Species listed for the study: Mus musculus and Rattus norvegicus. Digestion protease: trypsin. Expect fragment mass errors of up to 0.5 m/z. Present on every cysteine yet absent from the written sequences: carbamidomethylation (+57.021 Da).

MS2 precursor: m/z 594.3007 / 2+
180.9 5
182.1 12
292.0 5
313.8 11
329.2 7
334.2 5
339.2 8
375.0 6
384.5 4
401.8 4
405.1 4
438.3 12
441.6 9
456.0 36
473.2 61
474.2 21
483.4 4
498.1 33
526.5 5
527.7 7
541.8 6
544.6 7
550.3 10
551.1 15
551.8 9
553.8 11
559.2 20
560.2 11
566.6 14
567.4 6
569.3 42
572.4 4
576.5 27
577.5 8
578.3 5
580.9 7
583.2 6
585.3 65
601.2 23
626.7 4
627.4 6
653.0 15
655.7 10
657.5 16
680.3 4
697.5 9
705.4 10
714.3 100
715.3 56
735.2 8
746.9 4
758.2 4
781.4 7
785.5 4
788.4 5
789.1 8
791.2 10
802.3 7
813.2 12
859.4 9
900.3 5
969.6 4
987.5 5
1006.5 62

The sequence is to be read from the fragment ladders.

The precursor sits at m/z 594.3007 with charge 2+, so the neutral mass is 1186.587 Da.

Here is the y series, read from the C-terminus and starting from water plus a proton (19.018):
y1 182.1: +163.1 = Y
y2 329.2: +147.1 = F
y4 473.2: +144.0 = possibly G + S
y5 601.2: +128.0 = K/Q
y6 714.3: +113.1 = L/I
y(n) 900.3: +186.0 = possibly W, or A + D, or E + G, or S + V
y(n) 987.5: +87.2 = S
How far from the last y ion to MH+? 200.1 = possibly A + E, or L/I + S, or T + V

b-ion series, N-terminus onward, starting at 1.007 (a proton):
b(n) 802.3: +801.3 = an open gap
b(n) 859.4: +57.1 = G
b(n) 1006.5: +147.1 = F
Delta mass, final b ion to full peptide (MH+ minus water): 163.1 = Y

From b 802.3, y 473.2 and the neutral mass: 86.9 = S

These steps get as far as [200.1]S[186.0]L(K/Q)SGFY, leaving the gaps open. Any L could be I.

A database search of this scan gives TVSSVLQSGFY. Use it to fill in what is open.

The gap of 200.1 is TV, calculated 200.116.
The gap of 186.0 is SV, calculated 186.100.
Peptide mass: 1186.587 Da (calculated).

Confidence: 99%
Fragment annotation: 182.1: y1, 329.2: y2, 473.2: y4, 569.3: b6-H2O, 583.2: y5-H2O, 585.3: precursor-H2O^2+, 601.2: y5, 714.3: y6, 802.3: b8, 859.4: b9, 900.3: y8, 987.5: y9, 1006.5: b10